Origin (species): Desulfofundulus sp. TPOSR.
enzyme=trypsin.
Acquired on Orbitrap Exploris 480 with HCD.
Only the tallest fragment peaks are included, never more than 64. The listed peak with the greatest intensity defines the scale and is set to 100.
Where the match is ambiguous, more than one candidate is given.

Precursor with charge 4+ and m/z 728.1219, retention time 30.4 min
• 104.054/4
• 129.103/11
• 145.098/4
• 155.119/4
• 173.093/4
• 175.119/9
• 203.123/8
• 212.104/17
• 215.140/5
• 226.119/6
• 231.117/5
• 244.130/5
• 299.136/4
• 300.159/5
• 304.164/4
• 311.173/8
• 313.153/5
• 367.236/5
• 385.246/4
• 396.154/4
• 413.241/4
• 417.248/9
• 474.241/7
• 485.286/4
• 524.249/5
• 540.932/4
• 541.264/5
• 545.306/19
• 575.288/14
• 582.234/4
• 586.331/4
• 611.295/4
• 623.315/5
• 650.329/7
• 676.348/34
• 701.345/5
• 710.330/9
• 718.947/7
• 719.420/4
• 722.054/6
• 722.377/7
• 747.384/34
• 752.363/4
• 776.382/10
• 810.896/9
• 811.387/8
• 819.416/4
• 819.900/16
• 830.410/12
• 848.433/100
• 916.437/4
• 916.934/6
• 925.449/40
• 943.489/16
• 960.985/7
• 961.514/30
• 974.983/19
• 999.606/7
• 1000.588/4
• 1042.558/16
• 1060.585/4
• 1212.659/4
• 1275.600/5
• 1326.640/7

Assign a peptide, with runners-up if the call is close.
VMDKTPFKEYSPQSPNVITAMQLER - 99%

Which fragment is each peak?
y1 175.119
y2 304.164
y3 417.248
y4 545.306
y5 676.348
y6 747.384
y7 848.433
y8 961.514
y9 1060.585
b2 231.117
b4 474.241
b5 575.288
b7 819.416
b11 1326.640
b13(2+) 776.382
b14(2+) 819.900
b16(2+) 925.449
b17(2+) 974.983
b17(3+) 650.329
b14-H2O(2+) 810.896
b14-NH3(2+) 811.387
b16-H2O(2+) 916.437
b16-NH3(2+) 916.934
a2 203.123
int TA-CO 145.098
int TA 173.093
int PN 212.104
int IT 215.140
int PQ 226.119
int DK 244.130
int SPN 299.136
int PNV 311.173
int SPQ 313.153
int VITA 385.246
int PQSPN 524.249
int PQSPNV 623.315
int PFKEYS 752.363
imm. M 104.054

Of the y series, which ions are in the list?
y1, y2, y3, y4, y5, y6, y7, y8 and y9.

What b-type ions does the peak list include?
b2, b4, b5, b7, b11, b13, b14, b16 and b17.

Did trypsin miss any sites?
Cleavage did not occur after K4 and K8; the total is 2.

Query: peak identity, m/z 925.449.
You are looking at b16(2+) at m/z 925.449, which corresponds to the first 16 residues (VMDKTPFKEYSPQSPN), charge 2+.